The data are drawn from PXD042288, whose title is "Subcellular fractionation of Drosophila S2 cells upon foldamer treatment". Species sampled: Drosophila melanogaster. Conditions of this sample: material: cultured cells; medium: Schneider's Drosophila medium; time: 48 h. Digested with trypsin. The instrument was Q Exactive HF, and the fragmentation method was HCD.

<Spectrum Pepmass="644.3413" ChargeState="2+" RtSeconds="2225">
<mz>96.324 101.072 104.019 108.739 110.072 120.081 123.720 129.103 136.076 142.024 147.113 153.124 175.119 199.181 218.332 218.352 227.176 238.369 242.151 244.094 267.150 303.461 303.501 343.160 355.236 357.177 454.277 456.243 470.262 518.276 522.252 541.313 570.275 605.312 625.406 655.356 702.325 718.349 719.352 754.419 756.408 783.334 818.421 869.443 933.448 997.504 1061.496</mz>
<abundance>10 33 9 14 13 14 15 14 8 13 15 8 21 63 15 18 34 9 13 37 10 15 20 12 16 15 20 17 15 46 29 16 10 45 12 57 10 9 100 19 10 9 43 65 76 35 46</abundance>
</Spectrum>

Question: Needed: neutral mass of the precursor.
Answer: The calculation (m/z − 1.00728) × 2 returns 1286.668 Da.

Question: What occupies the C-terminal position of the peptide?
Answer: Arginine, symbol R.

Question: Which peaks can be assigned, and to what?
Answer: y(1) +R (175.119), y(4) +PVM(ox) (518.276), y(5) +S (605.312), y(6) +N (719.352), y(7) +V (818.421), y(8) +D (933.448), b(2) +LL (227.176), b(3) +Q (355.236), b(4) +D (470.262), y(4)-CH4SO (454.277), y(5)-CH4SO (541.313), y(6)-CH4SO (655.356), y(6)-NH3 (702.325), y(7)-CH4SO (754.419), y(8)-CH4SO (869.443), y(9)-CH4SO (997.504), y(9)-H2O²⁺ (522.252), a(2) (199.181), int LQ (242.151), int QD (244.094), int QDV (343.160), int LQD (357.177), int LQDV (456.243), immonium Q (101.072)

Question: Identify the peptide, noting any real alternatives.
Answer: LLQDVNSPVM(ox)R
Conf.: 0.99

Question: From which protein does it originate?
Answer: RE62284p (Ced-12, Q8MS15), residues 227 to 237.

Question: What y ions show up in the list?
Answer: y1, y4, y5, y6, y7 and y8.

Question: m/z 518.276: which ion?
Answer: m/z 518.276 is due to y(4), that is, the last 4 residues (PVMR), charge 1+.